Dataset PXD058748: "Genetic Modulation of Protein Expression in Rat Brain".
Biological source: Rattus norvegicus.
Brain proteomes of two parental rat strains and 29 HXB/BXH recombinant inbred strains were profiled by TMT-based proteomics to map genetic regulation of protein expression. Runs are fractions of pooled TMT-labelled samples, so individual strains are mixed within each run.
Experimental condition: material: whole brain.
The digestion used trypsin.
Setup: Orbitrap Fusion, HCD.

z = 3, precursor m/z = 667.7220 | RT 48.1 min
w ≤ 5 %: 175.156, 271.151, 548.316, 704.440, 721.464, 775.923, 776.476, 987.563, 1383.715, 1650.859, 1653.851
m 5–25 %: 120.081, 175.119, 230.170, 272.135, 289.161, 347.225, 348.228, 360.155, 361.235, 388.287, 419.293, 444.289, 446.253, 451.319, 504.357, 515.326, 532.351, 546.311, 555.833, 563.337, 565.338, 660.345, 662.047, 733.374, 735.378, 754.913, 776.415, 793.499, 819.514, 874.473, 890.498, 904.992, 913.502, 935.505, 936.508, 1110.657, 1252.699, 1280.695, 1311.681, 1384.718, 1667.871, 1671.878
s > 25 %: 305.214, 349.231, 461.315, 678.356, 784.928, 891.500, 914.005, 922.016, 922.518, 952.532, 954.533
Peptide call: (tmtpro)-RAPFDLFENRK(tmtpro), very high, 99%
Modifications: a TMTpro tag on the N-terminus and a TMTpro tag on K11; Molecular formula: C79[13C]14H147N21[15N]4O23; Calculated mass: 2000.1453 Da; Precursor mass error: -0.6 ppm; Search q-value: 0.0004; Neutral mass: 2000.144 Da; Order not fixed by the main ion series: P3-F4, L6-E8, N9-R10
Labelled peaks: 891.500 is b5, 461.315 is b1, 305.214 is cleaved tag, 555.833 is y6^2, 451.319 is y1, 446.253 is b5^2, 874.473 is b5-NH3, 515.326 is b2-NH3, 361.235 is y3^2, 120.081 is Imm-F, 504.357 is a2, 1280.695 is b8, 1110.657 is y6, 532.351 is b2, 1252.699 is a8, 360.155 is internal PFD, 662.047 is precursor-NH3^3, 775.923 is b10^2, 721.464 is y3, 776.476 is b4, 987.563 is b6-NH3, 704.440 is y3-NH3